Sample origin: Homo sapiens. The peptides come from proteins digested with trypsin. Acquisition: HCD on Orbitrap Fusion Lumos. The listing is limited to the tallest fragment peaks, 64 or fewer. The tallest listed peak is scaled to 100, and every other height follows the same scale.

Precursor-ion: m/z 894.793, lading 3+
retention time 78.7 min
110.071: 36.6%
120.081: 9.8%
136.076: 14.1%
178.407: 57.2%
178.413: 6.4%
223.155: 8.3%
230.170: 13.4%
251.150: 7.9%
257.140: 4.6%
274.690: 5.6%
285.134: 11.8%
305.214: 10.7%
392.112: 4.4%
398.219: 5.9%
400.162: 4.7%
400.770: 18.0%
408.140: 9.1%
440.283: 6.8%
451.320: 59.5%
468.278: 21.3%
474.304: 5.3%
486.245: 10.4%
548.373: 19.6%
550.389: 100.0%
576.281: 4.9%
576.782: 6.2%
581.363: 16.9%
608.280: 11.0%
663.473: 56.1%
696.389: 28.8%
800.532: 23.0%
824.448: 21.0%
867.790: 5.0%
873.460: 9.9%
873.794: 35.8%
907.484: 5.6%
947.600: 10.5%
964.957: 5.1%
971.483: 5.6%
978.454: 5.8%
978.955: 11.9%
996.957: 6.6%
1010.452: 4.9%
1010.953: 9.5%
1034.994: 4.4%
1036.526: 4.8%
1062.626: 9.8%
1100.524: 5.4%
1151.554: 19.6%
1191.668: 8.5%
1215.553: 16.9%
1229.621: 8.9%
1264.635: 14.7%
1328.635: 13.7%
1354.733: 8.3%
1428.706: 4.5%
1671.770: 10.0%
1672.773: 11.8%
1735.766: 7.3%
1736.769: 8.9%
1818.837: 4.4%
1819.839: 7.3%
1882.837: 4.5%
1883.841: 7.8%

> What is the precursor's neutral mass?
Neutral mass = 3 × (m/z − 1.00728) = 2681.357 Da.

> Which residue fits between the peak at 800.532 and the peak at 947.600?
The match is phenylalanine (F): gap 147.068, residue mass 147.068.

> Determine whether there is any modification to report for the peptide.
The answer is yes: a TMTpro tag on the N-terminus, oxidation on M5 and a TMTpro tag on K16.

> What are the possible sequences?
[TMTpro]-YLDQM[Oxidation]EDLYEDFHIVK[TMTpro], 0.99

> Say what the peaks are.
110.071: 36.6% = H immonium
120.081: 9.8% = F immonium
136.076: 14.1% = Y immonium
178.407: 57.2% = ?
178.413: 6.4% = ?
223.155: 8.3% = int(HI-CO)
230.170: 13.4% = ?
251.150: 7.9% = int(HI)
257.140: 4.6% = int(FH-CO)
274.690: 5.6% = ?
285.134: 11.8% = int(FH)
305.214: 10.7% = whole tag
392.112: 4.4% = int(M[Oxidation]ED)
398.219: 5.9% = int(FHI)
400.162: 4.7% = int(DFH)
400.770: 18.0% = y4 2+
408.140: 9.1% = int(YED)
440.283: 6.8% = a1
451.320: 59.5% = y1
468.278: 21.3% = b1
474.304: 5.3% = y5 2+
486.245: 10.4% = ?
548.373: 19.6% = ?
550.389: 100.0% = y2
576.281: 4.9% = ?
576.782: 6.2% = ?
581.363: 16.9% = b2
608.280: 11.0% = ?
663.473: 56.1% = y3
696.389: 28.8% = b3
800.532: 23.0% = y4
824.448: 21.0% = b4
867.790: 5.0% = ?
873.460: 9.9% = parent-CH4SO 3+
873.794: 35.8% = ?
907.484: 5.6% = b5-CH4SO
947.600: 10.5% = y5
964.957: 5.1% = ?
971.483: 5.6% = b5
978.454: 5.8% = ?
978.955: 11.9% = ?
996.957: 6.6% = ?
1010.452: 4.9% = b13 2+
1010.953: 9.5% = b13 2+ M+1
1034.994: 4.4% = ?
1036.526: 4.8% = b6-CH4SO
1062.626: 9.8% = y6
1100.524: 5.4% = b6
1151.554: 19.6% = b7-CH4SO
1191.668: 8.5% = y7
1215.553: 16.9% = b7
1229.621: 8.9% = ?
1264.635: 14.7% = b8-CH4SO
1328.635: 13.7% = b8
1354.733: 8.3% = y8
1428.706: 4.5% = ?
1671.770: 10.0% = b11-CH4SO
1672.773: 11.8% = b11-CH4SO M+1
1735.766: 7.3% = b11
1736.769: 8.9% = b11 M+1
1818.837: 4.4% = b12-CH4SO
1819.839: 7.3% = b12-CH4SO M+1
1882.837: 4.5% = b12
1883.841: 7.8% = b12 M+1